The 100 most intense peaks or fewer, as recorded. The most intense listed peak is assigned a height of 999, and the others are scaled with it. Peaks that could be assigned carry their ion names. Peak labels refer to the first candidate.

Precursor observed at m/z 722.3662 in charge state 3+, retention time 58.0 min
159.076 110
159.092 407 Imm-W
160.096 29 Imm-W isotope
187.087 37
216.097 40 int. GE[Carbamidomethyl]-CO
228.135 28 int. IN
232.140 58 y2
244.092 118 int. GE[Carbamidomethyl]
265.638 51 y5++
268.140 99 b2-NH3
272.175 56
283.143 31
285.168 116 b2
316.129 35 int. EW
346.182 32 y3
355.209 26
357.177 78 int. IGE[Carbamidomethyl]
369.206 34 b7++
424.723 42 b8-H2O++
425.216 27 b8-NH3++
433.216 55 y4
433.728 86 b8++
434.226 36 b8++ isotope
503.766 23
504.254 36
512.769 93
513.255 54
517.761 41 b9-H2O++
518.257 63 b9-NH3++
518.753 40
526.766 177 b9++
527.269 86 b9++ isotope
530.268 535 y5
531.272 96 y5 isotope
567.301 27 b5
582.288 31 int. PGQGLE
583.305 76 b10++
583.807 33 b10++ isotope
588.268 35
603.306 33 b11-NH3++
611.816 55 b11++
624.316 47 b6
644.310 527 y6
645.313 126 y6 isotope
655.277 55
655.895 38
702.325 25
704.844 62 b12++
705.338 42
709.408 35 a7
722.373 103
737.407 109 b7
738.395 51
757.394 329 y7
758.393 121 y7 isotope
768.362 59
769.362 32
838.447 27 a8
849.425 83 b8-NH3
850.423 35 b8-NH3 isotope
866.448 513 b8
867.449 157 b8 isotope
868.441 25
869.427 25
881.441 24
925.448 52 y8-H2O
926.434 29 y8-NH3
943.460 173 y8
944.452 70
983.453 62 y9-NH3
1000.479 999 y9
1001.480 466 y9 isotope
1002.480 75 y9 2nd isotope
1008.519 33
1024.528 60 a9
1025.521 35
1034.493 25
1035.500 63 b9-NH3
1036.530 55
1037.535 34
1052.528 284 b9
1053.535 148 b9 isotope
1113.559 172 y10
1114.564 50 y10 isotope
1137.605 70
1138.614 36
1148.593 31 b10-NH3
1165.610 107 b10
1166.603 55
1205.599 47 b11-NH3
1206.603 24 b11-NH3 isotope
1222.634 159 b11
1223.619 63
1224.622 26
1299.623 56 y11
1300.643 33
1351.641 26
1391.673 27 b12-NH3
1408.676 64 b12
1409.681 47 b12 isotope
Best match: QRPGQGLEWIGE[Carbamidomethyl]INPSNGR, probability 90%
Monoisotopic mass: 2164.0774 Da | Error: -0.3 ppm | Matched intensity: 83% | Bond coverage: 14 of 18 | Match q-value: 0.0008 | Neutral mass: 2164.077 Da

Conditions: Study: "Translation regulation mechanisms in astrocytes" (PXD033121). The sample analysed here came from Mus musculus. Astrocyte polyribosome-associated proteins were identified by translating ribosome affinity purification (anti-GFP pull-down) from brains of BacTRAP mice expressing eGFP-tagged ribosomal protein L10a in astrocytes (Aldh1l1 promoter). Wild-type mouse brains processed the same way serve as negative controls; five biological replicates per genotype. Protease for the digest: trypsin. Peptides were fragmented with HCD and the spectra were recorded on Q Exactive HF.